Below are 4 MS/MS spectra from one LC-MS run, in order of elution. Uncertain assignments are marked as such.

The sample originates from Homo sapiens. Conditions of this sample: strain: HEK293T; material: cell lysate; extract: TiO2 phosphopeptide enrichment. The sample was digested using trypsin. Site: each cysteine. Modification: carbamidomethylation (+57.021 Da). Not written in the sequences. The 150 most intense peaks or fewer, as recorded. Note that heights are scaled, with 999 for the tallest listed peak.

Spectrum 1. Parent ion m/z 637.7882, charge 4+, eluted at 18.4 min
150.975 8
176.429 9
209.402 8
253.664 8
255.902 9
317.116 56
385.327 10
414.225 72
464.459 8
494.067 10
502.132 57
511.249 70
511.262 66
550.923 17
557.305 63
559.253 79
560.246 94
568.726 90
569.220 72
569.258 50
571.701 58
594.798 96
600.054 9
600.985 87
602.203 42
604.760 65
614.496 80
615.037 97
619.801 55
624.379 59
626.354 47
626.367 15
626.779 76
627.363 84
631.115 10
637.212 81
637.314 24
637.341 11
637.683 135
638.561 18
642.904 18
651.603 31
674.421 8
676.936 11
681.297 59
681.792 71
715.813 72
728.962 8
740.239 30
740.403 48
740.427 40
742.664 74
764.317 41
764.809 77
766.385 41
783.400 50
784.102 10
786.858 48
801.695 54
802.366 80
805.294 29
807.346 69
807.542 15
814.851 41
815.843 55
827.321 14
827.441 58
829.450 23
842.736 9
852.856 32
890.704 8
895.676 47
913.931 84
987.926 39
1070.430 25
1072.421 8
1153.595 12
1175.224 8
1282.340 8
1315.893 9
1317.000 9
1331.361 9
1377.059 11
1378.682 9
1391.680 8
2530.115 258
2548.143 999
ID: RSEALPEHTPY(ph)CEASNPRPEK
Posterior probability: 0.90
Close rivals: none found
Peak assignments: {"414.23": "y_7(2+)", "511.26": "b_9(2+)", "557.31": "b_5", "626.37": "y_5", "681.30": "b_11(2+)", "740.40": "y_6", "764.32": "y_12(2+)", "766.39": "b_7-NH3", "783.40": "b_7", "814.85": "y_13(2+)", "827.44": "y_7", "852.86": "b_14-NH3(2+)", "987.93": "y_16-NH3(2+)", "2548.14": "prec"}

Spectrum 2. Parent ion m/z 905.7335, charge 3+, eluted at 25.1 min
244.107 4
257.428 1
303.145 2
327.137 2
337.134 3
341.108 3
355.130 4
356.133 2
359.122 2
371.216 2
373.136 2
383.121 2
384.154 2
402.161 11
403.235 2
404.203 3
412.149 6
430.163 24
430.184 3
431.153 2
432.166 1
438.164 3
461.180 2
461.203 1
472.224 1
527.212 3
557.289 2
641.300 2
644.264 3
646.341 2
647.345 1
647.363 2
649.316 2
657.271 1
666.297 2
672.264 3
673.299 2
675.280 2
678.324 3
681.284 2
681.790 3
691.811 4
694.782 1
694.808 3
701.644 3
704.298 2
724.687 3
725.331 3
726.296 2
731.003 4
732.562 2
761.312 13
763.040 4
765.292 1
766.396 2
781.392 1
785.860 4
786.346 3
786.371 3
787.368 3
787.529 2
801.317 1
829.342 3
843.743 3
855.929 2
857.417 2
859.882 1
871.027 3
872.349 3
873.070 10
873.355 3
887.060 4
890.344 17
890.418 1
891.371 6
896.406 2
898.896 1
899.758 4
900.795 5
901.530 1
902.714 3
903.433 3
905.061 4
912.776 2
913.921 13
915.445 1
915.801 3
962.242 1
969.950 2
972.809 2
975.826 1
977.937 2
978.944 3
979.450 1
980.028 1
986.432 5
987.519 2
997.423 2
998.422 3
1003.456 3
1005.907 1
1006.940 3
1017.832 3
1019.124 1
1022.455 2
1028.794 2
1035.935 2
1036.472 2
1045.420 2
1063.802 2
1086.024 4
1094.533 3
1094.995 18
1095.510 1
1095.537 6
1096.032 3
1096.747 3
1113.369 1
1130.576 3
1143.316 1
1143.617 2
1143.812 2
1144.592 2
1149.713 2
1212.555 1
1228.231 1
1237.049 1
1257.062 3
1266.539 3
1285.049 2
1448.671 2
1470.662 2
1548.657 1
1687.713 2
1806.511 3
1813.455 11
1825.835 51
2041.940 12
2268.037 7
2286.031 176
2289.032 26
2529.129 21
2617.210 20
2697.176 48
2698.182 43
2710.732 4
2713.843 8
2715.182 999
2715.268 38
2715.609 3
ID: GEGDAPFSEPGTTSTQRPSS(ph)PETATK
Posterior probability: 0.35
Close rivals: GEGDAPFSEPGTTSTQRPS(ph)SPETATK (confidence 0.05)
Localization is not certain.
Peak assignments, taking the likeliest candidate: {"341.11": "b_4-H2O", "359.12": "b_4", "373.14": "EGDA internal", "402.16": "a_5", "412.15": "b_5-H2O", "430.16": "b_5", "461.20": "PFSE internal", "527.21": "b_6", "641.30": "y_11(2+)", "646.34": "y_6", "647.35": "y_6 isotope", "691.81": "y_12(2+)", "761.31": "b_8", "785.86": "y_14(2+)", "859.88": "b_17(2+)", "872.35": "b_9-H2O", "873.07": "prec-H3PO4(3+)", "873.36": "b_9-H2O isotope", "890.34": "b_9", "977.94": "y_18(2+)", "986.43": "b_20-H3PO4(2+)", "997.42": "y_9", "1094.53": "y_21-H3PO4(2+)", "1095.00": "y_20(2+)", "1285.05": "b_25(2+)", "1825.84": "y_17", "2041.94": "y_19", "2268.04": "y_21-H2O", "2286.03": "y_21", "2529.13": "y_24", "2715.18": "prec"}

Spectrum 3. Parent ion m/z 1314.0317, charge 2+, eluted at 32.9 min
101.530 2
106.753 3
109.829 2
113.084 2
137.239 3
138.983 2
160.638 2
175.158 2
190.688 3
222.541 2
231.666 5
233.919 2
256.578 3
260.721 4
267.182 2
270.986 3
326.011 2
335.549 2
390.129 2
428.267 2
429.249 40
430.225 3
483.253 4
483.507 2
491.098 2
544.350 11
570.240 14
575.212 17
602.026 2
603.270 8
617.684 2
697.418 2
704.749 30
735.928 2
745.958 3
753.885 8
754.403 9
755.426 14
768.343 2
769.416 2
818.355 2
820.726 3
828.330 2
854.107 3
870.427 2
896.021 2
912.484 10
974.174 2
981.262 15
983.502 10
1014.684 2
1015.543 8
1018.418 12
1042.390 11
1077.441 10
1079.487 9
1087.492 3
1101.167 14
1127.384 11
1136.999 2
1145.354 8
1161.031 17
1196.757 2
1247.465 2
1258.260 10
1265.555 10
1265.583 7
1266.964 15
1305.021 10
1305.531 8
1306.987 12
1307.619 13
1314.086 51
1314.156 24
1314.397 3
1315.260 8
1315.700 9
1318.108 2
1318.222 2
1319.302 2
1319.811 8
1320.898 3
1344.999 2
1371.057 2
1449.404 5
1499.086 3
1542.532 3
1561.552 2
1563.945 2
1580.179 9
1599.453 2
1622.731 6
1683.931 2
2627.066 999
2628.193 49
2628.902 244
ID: WATDQEDCS(ph)DQDLAGTPDLGPQK
Posterior probability: 0.40
Close rivals: WATDQEDCSDQDLAGT(ph)PDLGPQK (confidence 0.20)
Localization is not certain.
Peak assignments, taking the likeliest candidate: {"429.25": "y_4", "754.40": "y_7", "828.33": "b_7-H2O", "912.48": "y_9", "983.50": "y_10", "1077.44": "y_19(2+)", "1305.02": "prec-H2O(2+)", "1305.53": "prec-H2O(2+) isotope", "2627.07": "prec"}

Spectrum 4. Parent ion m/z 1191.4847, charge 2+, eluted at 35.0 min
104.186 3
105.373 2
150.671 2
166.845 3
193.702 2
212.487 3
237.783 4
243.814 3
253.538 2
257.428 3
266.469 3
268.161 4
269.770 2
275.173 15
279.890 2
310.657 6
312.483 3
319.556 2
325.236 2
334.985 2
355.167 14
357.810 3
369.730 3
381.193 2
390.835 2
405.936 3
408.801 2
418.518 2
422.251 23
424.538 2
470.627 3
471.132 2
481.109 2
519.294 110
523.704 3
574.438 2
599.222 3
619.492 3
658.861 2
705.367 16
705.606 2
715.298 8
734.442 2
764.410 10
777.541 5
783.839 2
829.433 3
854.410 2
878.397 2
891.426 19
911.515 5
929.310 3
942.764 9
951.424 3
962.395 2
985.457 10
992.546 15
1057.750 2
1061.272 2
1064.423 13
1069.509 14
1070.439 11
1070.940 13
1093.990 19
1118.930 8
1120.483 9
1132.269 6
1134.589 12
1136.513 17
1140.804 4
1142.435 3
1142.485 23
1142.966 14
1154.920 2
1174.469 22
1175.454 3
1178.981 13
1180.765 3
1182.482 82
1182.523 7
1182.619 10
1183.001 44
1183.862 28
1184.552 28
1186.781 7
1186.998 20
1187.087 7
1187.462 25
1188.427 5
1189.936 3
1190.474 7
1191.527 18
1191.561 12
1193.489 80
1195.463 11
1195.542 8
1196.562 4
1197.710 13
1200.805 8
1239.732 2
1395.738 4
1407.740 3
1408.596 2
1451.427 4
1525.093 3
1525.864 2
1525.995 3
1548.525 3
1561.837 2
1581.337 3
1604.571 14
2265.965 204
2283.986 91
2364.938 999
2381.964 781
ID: QDKPMDTS(ph)VLS(ph)EEGGEPFQK
Posterior probability: 0.45
Close rivals: QDKPMDT(ph)SVLS(ph)EEGGEPFQK (confidence 0.40); QDKPMDT(ph)S(ph)VLSEEGGEPFQK (confidence 0.05)
Localization is not certain.
Peak assignments, taking the likeliest candidate: {"275.17": "y_2", "355.17": "b_3-NH3", "519.29": "y_4", "705.37": "y_6", "891.43": "y_8", "1064.42": "b_9-H2O", "1118.93": "y_19-NH3(2+)", "1142.49": "prec-H3PO4(2+)", "1182.48": "prec-H2O(2+)", "1187.46": "y_10", "2381.96": "prec"}